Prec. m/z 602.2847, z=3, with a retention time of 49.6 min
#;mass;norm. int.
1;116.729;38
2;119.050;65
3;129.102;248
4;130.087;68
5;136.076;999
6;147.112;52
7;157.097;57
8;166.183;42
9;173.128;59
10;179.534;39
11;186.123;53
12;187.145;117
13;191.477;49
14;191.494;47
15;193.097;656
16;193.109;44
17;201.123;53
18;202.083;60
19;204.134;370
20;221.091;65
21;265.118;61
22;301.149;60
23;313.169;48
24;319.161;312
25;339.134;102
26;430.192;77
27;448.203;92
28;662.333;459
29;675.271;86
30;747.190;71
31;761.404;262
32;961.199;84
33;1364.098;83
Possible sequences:
- GYYTMSNNLVTLEN(deam)GK (confidence 0.90)
Theoretical neutral mass: 1803.8349 Da
Error: -1.5 ppm
Bonds covered: 7 of 15
From protein: CD40 ligand (CD40LG, P29965)
Precursor neutral mass: 1803.832 Da
Residues the ladder does not order: G1-Y2, Y3-L9, T11-L12
Fragment ions: 129.102 -> y(1)-H2O, 130.087 -> y(1)-NH3, 136.076 -> Imm-Y, 147.112 -> y(1), 173.128 -> internal-VT-CO, 186.123 -> y(2)-H2O, 193.097 -> a(2), 201.123 -> internal-VT, 202.083 -> internal-SN, 204.134 -> y(2), 221.091 -> b(2), 265.118 -> internal-YT, 301.149 -> y(3)-H2O, 319.161 -> y(3), 430.192 -> y(4)-H2O, 448.203 -> y(4), 662.333 -> y(6), 761.404 -> y(7)

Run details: Taxonomy: Homo sapiens. Peptides were generated by digestion with trypsin. These are HCD spectra.